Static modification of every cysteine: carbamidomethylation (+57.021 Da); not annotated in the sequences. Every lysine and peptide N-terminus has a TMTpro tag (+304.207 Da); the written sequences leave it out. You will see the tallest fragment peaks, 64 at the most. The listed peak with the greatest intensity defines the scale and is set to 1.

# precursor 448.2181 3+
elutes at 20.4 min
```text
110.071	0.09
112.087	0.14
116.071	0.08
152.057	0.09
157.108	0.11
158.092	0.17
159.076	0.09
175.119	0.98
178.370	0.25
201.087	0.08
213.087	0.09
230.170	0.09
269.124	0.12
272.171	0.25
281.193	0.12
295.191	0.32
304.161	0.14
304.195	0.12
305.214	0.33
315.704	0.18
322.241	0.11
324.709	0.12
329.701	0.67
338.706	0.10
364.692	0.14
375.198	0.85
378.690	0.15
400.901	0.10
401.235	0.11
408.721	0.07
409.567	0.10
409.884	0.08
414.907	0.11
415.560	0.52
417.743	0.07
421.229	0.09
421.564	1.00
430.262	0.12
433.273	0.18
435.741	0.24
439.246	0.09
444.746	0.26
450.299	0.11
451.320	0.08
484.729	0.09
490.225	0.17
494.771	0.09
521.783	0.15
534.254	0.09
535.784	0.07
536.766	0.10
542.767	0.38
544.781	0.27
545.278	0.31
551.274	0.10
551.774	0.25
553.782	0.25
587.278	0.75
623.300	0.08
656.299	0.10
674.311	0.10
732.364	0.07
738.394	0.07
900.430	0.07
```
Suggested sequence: QRS[+79.9663]PDAER
Posterior probability: 99%
Calculated monoisotopic mass: 1341.6363 Da; Mass error: -2.8 ppm; Bond coverage: 7 of 7; Source protein: Protein FAM118A (Fam118a, Q91YN1); Precursor neutral mass: 1341.632 Da; Order taken from the database: none
Fragment matches: 112.09: immonium R-NH3, 157.11: y1-H2O, 158.09: y1-NH3, 175.12: y1, 201.09: int(AE), 213.09: int(PD), 295.19: b2++, 304.16: y2, 305.21: tag ion, 329.70: b3-H3PO4++, 375.20: y3, 378.69: b3++, 415.56: parent-H3PO4+++, 433.27: b1, 435.74: b5-H3PO4++, 484.73: b5++, 490.23: y4, 535.78: b7-H3PO4++, 587.28: y5, 656.30: y6-H3PO4

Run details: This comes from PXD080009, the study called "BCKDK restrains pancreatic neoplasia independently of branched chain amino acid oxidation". Sample source (organism): Mus musculus. Pancreas ground under liquid nitrogen, lysed with SDC, S-trap tryptic digestion, TMTpro 16-plex labelling, Fe-NTA phosphopeptide enrichment, nanoLC Orbitrap Fusion Lumos with FAIMS, DDA hrMS2. Sample conditions: material: pancreas tissue; extract: phosphopeptide enrichment (Fe-NTA). Digestion: trypsin. Mass spectrometer Orbitrap Fusion Lumos, fragmentation HCD.